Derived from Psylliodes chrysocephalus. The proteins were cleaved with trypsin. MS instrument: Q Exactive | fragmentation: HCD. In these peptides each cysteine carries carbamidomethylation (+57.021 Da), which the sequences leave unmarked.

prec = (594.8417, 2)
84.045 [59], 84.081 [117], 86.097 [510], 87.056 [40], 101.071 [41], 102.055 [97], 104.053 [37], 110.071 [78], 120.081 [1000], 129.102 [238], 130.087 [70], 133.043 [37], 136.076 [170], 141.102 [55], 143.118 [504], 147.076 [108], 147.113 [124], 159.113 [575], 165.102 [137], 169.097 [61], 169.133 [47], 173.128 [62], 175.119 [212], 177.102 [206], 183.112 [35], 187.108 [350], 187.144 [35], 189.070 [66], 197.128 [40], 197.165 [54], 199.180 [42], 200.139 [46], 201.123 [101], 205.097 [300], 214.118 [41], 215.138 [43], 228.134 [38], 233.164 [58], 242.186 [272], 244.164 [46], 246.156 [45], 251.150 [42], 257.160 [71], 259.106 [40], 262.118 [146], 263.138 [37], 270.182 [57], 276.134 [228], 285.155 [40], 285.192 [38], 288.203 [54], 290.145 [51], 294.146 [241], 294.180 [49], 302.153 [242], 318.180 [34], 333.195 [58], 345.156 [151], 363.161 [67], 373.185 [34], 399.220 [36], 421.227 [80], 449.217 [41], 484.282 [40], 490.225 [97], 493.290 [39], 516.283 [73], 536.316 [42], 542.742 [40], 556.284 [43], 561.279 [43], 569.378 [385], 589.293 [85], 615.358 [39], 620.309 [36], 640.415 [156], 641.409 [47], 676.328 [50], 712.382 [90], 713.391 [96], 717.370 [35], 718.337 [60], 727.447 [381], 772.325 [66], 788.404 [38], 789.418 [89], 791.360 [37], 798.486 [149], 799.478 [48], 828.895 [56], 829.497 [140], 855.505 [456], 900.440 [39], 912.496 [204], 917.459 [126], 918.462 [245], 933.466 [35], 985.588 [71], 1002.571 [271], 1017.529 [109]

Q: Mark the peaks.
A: y1 +R = 175.12, y2 +A = 246.16, y5 +PLL = 569.38, y6 +A = 640.42, y7 +S = 727.45, y8 +A = 798.49, y9 +G = 855.51, y10 +F = 1002.57, b2 +SV = 187.11, b7 = 620.31, b2-18 = 169.10, b4-18 = 373.19, a2 = 159.11, internal FGA = 276.13, imm. L/I = 86.10, imm. F = 120.08

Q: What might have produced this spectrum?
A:
  SVFGASAPLLAR 0.99

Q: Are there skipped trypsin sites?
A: No missed sites.

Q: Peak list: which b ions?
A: b2 and b7.

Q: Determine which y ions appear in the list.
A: y1, y2, y5, y6, y7, y8, y9 and y10.

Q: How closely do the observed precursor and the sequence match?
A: The error is +2.2 ppm, given a calculated m/z of 594.8404.